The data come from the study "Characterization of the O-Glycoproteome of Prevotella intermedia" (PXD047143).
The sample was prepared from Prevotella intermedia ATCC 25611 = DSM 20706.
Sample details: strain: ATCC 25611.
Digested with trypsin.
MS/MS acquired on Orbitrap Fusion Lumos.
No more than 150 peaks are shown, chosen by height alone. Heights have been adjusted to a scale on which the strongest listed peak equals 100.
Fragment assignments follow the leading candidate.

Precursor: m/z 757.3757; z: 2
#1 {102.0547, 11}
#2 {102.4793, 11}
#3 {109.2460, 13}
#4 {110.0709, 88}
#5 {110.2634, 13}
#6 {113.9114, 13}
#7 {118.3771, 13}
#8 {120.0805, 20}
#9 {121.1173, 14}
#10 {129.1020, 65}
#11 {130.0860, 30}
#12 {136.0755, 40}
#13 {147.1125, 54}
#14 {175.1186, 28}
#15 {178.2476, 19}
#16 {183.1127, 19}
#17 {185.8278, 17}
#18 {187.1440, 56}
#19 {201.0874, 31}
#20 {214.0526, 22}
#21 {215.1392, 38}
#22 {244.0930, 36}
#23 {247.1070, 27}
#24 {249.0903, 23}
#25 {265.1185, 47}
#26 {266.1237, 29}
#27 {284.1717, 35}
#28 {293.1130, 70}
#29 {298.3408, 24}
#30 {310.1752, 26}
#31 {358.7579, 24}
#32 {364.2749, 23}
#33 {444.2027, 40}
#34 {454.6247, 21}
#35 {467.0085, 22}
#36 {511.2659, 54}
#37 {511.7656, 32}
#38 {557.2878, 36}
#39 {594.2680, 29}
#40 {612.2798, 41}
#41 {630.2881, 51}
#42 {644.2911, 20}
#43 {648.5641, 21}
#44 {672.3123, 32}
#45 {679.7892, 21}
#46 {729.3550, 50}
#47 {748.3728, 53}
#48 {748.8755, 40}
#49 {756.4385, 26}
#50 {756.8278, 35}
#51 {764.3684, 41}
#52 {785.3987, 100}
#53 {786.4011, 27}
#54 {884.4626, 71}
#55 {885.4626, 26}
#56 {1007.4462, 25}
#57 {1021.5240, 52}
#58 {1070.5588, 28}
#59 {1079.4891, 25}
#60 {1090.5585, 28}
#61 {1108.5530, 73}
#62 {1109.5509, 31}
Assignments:
y1: 147.1125
y2: 284.1717
y3: 444.2027
y4: 557.2878
y5: 672.3123
y6: 785.3987
y7: 884.4626
y8: 1021.5240
y8^2+: 511.2659
y9: 1108.5530
b2: 293.1130
b5: 630.2881
b6: 729.3550
b9: 1070.5588
y1-18: 129.1020
y1-17: 130.0860
b5-18: 612.2798
a1: 102.0547
a2: 265.1185
p-18^2+: 748.3728
immonium H: 110.0709
immonium Y: 136.0755
y8^2+ iso1: 511.7656
p-18^2+ iso1: 748.8755
y6 iso1: 786.4011
y7 iso1: 885.4626
y9 iso1: 1109.5509
Candidate sequences:
1. EYLSHVIDLC(+57.02)HK (99%)
Modified residues: carbamidomethylation on C10; Formula: C67H104N18O20S; Calculated mass: 1512.7395 Da; Error: -1.8 ppm; Share of listed intensity explained: 60%; Backbone bonds with an ion: 10 of 11; Precursor neutral mass: 1512.737 Da